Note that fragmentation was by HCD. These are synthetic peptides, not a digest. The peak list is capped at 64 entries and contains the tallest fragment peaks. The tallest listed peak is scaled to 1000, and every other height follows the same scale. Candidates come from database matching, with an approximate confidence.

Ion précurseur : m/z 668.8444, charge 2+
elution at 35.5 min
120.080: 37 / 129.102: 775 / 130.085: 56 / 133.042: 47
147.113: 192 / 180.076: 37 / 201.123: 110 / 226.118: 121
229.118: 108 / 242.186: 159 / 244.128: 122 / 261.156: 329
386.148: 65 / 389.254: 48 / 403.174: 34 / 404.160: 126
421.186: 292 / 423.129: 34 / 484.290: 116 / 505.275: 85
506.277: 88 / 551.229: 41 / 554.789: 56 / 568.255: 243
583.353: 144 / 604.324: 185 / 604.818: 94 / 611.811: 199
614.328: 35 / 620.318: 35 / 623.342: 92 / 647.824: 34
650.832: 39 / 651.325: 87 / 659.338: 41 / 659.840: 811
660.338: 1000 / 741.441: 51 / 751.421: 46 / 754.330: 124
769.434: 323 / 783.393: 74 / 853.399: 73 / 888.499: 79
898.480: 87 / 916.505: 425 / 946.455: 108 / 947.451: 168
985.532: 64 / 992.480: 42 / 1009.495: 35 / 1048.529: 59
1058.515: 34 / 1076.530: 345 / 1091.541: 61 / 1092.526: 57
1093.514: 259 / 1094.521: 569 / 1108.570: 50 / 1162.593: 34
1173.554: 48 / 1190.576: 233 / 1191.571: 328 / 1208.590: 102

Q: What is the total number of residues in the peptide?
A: A total of 10 residues.

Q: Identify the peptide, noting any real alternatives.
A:
1. EVVRVWFC[Carbamidomethyl]NK: 99%

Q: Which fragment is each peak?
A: 660.338 (precursor-H2O++ isotope) | 659.840 (precursor-H2O++) | 129.102 (y1-H2O+) | 916.505 (b7+) | 1076.530 (b8+) | 261.156 (y2+) | 1191.571 (b9+ isotope) | 769.434 (b6+) | 421.186 (y3+) | 568.255 (y4+) | 1190.576 (b9+) | 147.113 (y1+) | 604.324 (y9++) | 583.353 (b5+) | 404.160 (y3-NH3+) | 754.330 (y5+) | 244.128 (y2-NH3+) | 484.290 (b4+) | 201.123 (a2+) | 229.118 (b2+) | 853.399 (y6+) | 1091.541 (y8-NH3+) | 554.789 (y8++) | 130.085 (y1-NH3+) | 741.441 (a6+) | 1108.570 (y8+) | 1173.554 (b9-NH3+) | 133.042 (imm C(cam)) | 751.421 (b6-H2O+) | 992.480 (y7-NH3+) | 551.229 (y4-NH3+) | 120.080 (imm F) | 1009.495 (y7+) | 1058.515 (b8-H2O+) | 403.174 (y3-H2O+)